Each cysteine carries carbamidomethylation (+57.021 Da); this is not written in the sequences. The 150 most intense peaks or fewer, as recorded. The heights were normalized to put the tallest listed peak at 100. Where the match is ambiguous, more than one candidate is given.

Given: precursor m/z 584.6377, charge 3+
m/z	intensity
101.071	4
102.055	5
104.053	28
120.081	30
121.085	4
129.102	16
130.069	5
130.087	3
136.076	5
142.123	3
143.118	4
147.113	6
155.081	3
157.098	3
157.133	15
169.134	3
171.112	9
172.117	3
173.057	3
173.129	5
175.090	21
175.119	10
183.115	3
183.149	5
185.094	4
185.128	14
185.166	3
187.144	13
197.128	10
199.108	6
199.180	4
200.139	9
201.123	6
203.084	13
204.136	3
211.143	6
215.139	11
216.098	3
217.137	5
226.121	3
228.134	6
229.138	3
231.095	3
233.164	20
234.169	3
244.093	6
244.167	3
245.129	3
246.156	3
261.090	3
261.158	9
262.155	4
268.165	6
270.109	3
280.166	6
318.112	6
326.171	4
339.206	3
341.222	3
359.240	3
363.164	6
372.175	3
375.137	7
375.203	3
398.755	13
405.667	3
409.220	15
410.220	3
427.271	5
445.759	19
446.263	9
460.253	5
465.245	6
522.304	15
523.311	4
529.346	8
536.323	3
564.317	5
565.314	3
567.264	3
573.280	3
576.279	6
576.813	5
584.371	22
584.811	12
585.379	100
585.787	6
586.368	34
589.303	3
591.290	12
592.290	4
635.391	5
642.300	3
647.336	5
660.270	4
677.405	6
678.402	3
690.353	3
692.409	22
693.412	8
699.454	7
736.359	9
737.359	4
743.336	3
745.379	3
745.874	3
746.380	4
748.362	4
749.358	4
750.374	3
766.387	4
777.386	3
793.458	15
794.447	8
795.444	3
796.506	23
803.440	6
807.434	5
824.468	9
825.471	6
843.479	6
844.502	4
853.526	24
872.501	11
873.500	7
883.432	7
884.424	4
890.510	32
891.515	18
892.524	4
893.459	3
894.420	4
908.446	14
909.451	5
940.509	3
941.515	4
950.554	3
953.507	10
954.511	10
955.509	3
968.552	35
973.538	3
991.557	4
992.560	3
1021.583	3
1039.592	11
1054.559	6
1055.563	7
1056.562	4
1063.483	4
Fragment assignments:
y(1): 175.12
y(3): 409.22
y(4): 522.30
y(5): 635.39
y(6): 692.41
y(7): 793.46
y(8): 890.51
y(8)++: 445.76
y(9): 991.56
b(2): 185.13
y(8)-H2O: 872.50
b(7)-H2O: 743.34
a(2): 157.13
immonium E: 102.06
immonium M: 104.05
immonium F: 120.08
immonium F isotope: 121.09
y(3) isotope: 410.22
y(8)++ isotope: 446.26
y(4) isotope: 523.31
y(6) isotope: 693.41
y(8)-H2O isotope: 873.50
y(8) isotope: 891.52
y(8) 2nd isotope: 892.52
y(9) isotope: 992.56
Possible peptides: {"LAMENTTTPTGLIFSR": 0.99}
Mods: none; Chemical formula: C76H126N20O25S; Calculated mass: 1750.8924 Da; Bond coverage: 9 of 15; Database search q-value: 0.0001; Measured neutral mass: 1750.891 Da
Probably mixed in: ITEFLVNFGK, charge 2, m/z 584.32; its peaks: y(1) 147.11, y(2) 204.14, b(2) 215.14, y(4) 465.25, y(5) 564.32, y(7) 824.47, y(8) 953.51, y(9) 1054.56

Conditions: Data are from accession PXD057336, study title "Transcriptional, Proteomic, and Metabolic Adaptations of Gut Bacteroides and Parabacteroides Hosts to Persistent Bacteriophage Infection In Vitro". The protease here was trypsin. MS instrument: Orbitrap Exploris 480 | fragmentation: HCD.